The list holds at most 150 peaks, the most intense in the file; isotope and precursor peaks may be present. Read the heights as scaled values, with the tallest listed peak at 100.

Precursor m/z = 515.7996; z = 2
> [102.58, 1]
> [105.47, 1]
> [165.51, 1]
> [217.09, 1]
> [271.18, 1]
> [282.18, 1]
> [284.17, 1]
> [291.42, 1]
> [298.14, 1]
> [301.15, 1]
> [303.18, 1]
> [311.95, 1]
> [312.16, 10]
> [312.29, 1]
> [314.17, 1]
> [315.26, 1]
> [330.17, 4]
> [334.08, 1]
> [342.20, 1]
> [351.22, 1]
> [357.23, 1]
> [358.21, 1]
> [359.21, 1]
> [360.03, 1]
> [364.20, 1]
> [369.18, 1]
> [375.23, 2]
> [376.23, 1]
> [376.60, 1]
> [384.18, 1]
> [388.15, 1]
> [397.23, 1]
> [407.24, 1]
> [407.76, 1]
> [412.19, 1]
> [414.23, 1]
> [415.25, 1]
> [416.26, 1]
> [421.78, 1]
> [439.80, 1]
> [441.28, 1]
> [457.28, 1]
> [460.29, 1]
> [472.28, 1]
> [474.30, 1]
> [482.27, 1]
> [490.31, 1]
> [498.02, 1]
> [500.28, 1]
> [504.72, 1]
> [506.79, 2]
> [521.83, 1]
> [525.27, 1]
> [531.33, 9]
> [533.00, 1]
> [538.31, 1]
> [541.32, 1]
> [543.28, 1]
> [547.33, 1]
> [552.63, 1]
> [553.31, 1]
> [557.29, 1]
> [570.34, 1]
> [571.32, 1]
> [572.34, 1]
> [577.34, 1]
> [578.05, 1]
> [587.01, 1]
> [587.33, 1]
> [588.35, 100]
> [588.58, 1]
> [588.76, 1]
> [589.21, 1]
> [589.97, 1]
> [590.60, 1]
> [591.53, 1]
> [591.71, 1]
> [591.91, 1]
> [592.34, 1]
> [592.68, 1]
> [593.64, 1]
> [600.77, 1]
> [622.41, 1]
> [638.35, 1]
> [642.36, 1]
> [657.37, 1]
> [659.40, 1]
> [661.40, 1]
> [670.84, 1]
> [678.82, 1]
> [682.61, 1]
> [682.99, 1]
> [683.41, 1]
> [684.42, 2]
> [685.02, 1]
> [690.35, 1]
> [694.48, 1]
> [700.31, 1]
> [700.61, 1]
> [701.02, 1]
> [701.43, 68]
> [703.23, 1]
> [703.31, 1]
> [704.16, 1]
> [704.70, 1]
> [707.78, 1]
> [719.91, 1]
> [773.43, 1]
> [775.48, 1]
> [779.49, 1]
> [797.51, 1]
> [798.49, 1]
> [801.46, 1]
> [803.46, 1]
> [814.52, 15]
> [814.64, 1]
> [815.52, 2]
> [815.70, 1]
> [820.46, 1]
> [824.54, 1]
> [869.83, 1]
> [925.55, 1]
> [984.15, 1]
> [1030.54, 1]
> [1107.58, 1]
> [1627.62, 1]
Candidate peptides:
1) DTLIGGVSLR | secure, 99%
PTMs: none
Chemical formula: C44H79N13O15
Calculated monoisotopic mass: 1029.5819 Da
Precursor error: +2.7 ppm
Cleavages seen: 5 of 9
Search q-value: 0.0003
Neutral mass: 1029.585 Da
Ions assigned:
271.18,y2-NH3
301.15,internal-GGVS
312.16,b3-H2O
330.17,b3
351.22,y7^2
357.23,y3-H2O
358.21,y3-NH3
359.21,y3-NH3+i
407.76,y8^2
457.28,y4-NH3
474.30,y4
506.79,p-H2O^2
531.33,y5
557.29,b6
570.34,y6-H2O
571.32,y6-NH3
588.35,y6
638.35,b7-H2O
701.43,y7
814.52,y8
815.52,y8+i

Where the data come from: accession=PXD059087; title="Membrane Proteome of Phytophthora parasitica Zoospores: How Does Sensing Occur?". Derived from Phytophthora nicotianae. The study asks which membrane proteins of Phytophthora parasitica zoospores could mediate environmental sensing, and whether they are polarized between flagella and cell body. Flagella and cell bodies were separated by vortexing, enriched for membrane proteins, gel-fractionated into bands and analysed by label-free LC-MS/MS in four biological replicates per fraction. Recorded for this sample: material: zoospore flagella membrane fraction; time: zoospore stage; medium: V8 liquid medium, then 2% water agar for 7 days, zoospores released in water; extract: membrane-enriched (Mem-PER), SDS-PAGE gel band in-gel tryptic digest. Enzyme used for proteolysis: trypsin. Mass spectrometer used: timsTOF Pro.